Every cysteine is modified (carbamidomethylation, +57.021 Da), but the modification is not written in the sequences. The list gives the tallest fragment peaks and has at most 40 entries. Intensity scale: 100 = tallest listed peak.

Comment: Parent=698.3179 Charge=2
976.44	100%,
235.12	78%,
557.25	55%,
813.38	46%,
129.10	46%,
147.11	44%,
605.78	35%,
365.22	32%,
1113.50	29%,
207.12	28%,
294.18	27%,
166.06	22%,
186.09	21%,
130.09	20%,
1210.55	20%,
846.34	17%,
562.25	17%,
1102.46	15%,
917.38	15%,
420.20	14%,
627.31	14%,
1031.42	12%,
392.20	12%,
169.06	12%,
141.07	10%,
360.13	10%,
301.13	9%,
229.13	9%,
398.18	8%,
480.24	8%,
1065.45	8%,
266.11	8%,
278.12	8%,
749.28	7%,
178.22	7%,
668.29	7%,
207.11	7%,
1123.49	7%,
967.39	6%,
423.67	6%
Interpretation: ANPHYGEFDAFK, near certain, 99%
Modified residues: none
Formula: C65H86N16O19
Bond coverage: 9 of 11
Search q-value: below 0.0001
From protein: Periplasmic binding protein (Fjoh_0083, A5FNV3)
Location: 314-325
Taxon: Flavobacterium johnsoniae
Measured neutral mass: 1394.621 Da
Fragment annotation: 129.10 y(1)-H2O+, 130.09 y(1)-NH3+, 147.11 y(1)+, 169.06 b(2)-NH3+, 186.09 b(2)+, 207.12 int(PH-CO), 235.12 int(PH), 266.11 b(3)-NH3+, 294.18 y(2)+, 301.13 int(HY), 365.22 y(3)+, 392.20 a(4)+, 398.18 int(PHY), 420.20 b(4)+, 480.24 y(4)+, 557.25 y(9)++, 605.78 y(10)++, 627.31 y(5)+, 813.38 y(7)+, 976.44 y(8)+, 1031.42 b(9)+, 1102.46 b(10)+, 1113.50 y(9)+, 1210.55 y(10)+

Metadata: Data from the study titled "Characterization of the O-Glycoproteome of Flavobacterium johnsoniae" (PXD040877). The origin of the sample is Flavobacterium johnsoniae UW101. Sample conditions: strain: UW101; extract: SDS-PAGE gel bands, trypsin digest. The protease used was trypsin. Instrument: Orbitrap Fusion Lumos.